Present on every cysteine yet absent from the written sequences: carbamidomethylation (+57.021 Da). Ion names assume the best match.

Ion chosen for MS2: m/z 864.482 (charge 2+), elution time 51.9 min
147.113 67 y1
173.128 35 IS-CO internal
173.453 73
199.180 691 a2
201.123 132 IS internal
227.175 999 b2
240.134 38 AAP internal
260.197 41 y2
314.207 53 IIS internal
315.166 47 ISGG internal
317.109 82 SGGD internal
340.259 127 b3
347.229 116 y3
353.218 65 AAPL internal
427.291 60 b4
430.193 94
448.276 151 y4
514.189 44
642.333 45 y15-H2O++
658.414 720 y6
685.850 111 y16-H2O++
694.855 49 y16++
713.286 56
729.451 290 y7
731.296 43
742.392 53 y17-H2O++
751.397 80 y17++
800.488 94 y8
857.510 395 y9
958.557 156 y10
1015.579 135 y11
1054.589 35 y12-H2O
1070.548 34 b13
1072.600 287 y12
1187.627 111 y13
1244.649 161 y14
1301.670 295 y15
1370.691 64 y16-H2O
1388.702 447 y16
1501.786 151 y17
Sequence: IIISGGDGGTGAAPLTSIK (very strong)
Molecular formula: C75H130N20O26; Theoretical neutral mass: 1726.9465 Da; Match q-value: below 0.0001; Measured neutral mass: 1726.949 Da; Residues whose order the peaks leave open: P14-L15

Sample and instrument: Organisms in this study: Sulfurospirillum multivorans and Sulfurospirillum cavolei NBRC 109482. Recorded for this sample: material: cells; extract: crude extract, short SDS gel cleanup. Digested with trypsin. Fragmentation was carried out by HCD, with Orbitrap Fusion as the instrument.